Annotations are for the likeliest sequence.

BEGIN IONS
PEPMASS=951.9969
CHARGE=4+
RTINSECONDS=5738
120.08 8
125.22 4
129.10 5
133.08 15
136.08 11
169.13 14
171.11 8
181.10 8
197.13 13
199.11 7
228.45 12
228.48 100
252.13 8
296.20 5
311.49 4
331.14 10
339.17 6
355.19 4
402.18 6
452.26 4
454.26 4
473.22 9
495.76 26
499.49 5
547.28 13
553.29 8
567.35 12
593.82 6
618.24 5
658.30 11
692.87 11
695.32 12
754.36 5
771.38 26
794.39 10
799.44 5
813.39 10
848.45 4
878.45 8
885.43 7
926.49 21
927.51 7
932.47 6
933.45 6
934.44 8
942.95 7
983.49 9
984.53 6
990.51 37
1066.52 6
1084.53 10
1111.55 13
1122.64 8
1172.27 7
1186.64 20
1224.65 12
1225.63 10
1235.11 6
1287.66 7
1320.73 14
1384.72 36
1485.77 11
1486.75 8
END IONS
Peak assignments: 695.32 -> y6; 794.39 -> y7; 990.51 -> y9; 495.76 -> y9^2; 1186.64 -> y11; 593.82 -> y11^2; 1287.66 -> y12; 1384.72 -> y13; 692.87 -> y13^2; 1485.77 -> y14; 331.14 -> b3; 402.18 -> b4; 473.22 -> b5; 658.30 -> b7; 771.38 -> b8; 1111.55 -> b12; 1224.65 -> b13; 1320.73 -> y13-CH4SO; 1225.63 -> y24-H2O^2; 754.36 -> b8-NH3; 296.20 -> int. VPV; 567.35 -> int. PATALL
Putative peptide: AMQAAGQIPATALLPTMTPDGLAVTPTPVPVVGSQM(ox)TR
Estimated confidence: 0.90
Modified residues: oxidation on M36
Theoretical neutral mass: 3803.9624 Da
Precursor mass error: -1.0 ppm
Explained intensity: 43%
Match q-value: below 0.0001

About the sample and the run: Species of origin: Homo sapiens. Experimental condition: strain: HEK-293T; material: nuclear extract; extract: mNeonGreen-Trap immunoprecipitation. Proteins were subjected to digestion with trypsin. The peptide ions were fragmented by HCD; the mass spectrometer was Orbitrap Exploris 480.